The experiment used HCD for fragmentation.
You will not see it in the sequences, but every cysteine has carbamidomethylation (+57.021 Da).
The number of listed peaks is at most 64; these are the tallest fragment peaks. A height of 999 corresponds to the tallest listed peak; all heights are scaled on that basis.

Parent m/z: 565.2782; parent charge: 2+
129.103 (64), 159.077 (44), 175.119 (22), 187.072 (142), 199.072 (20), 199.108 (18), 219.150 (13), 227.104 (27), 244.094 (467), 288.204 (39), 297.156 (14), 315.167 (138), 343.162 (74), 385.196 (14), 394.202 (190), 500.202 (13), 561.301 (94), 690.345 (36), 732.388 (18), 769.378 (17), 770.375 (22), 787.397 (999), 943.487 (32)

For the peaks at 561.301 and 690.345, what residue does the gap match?
The step is 129.044; glutamate (E) has residue mass 129.043 and matches it.

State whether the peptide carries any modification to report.
No, none.

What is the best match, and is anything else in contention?
* DAGVPESGEIR [99%]

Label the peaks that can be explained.
y1: 175.119
y2: 288.204
y5: 561.301
y6: 690.345
y7: 787.397
y7^2+: 394.202
y9: 943.487
b2: 187.072
b3: 244.094
b4: 343.162
y7-NH3: 770.375
y7-H2O^2+: 385.196
a2: 159.077
a4: 315.167
internal-PE-CO: 199.108
internal-PE: 227.104
internal-PESGE: 500.202

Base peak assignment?
Peak m/z 787.397 -> y7: the last 7 residues (PESGEIR), charge 1+.

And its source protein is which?
DNA fragmentation factor subunit alpha (DFFA, O00273), residues 6 to 16.

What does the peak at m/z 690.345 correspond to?
m/z 690.345 corresponds to y6, i.e. the last 6 residues (ESGEIR), charge 1+.

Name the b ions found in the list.
b2, b3 and b4.